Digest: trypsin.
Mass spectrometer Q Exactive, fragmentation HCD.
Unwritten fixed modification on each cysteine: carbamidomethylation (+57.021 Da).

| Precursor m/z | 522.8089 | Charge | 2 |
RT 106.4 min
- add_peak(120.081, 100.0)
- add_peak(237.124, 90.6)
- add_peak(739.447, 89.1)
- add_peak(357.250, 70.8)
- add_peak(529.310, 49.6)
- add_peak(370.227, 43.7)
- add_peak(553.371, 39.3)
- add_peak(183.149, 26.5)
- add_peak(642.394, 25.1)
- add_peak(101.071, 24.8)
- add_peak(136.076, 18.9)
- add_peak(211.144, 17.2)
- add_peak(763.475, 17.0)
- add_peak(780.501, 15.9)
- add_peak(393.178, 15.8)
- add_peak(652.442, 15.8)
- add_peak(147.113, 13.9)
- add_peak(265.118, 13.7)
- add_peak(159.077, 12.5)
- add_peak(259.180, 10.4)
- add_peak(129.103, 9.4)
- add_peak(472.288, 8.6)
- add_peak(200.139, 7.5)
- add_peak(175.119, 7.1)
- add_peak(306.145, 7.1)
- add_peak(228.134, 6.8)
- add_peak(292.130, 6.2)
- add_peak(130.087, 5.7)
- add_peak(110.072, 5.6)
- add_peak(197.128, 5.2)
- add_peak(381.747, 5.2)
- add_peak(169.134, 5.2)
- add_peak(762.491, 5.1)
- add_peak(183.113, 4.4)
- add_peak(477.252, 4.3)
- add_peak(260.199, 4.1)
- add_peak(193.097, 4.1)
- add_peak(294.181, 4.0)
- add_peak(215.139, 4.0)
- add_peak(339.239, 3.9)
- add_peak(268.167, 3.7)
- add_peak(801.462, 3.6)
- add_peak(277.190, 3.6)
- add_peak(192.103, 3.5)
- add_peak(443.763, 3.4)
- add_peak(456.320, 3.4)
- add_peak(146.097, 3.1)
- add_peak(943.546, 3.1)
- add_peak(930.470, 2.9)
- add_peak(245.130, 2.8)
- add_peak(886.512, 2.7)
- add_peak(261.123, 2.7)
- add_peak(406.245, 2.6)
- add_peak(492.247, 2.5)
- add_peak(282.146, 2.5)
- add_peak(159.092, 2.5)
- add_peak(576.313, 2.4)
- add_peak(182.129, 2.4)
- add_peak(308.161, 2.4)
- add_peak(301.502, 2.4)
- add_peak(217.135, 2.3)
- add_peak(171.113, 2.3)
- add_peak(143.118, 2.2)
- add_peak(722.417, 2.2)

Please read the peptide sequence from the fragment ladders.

The precursor ion (m/z 522.8089, charge 2+) has a neutral mass of 1043.603 Da.

y series, read from the C-terminus, beginning at water plus a proton (19.018):
y1 147.113: +128.095 = K
y2 260.199: +113.086 = L/I
y3 357.250: +97.051 = P
y4 456.320: +99.070 = V
y5 553.371: +97.051 = P
y6 652.442: +99.071 = V
y7 780.501: +128.059 = Q
How far from the last y ion to MH+? 264.11 = a gap consistent with T + Y

b ladder, read from the N-terminal end, beginning with a proton (1.007):
b2 265.118: +264.111 = a gap consistent with T + Y
b3 393.178: +128.060 = Q
b4 492.247: +99.069 = V

Putting the steps together: [264.111]QVPVPLK. This is not a full sequence. Each L may be isoleucine.

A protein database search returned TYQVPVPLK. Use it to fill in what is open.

264.111 Da is TY, whose residues add up to 264.111.
Total: 1043.602 Da calculated, 1043.603 Da from the precursor.

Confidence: firm, 99%
Ion assignments:
- a2, 237.124
- y3, 357.250
- y5, 553.371
- Imm-Q, 101.071
- Imm-Y, 136.076
- y7-NH3, 763.475
- y7, 780.501
- b3, 393.178
- y6, 652.442
- y1, 147.113
- b2, 265.118
- y1-H2O, 129.103
- y8++, 472.288
- y1-NH3, 130.087
- y2, 260.199
- internal PVP, 294.181
- y3-H2O, 339.239
- y5++, 277.190
- y4, 456.320
- b4, 492.247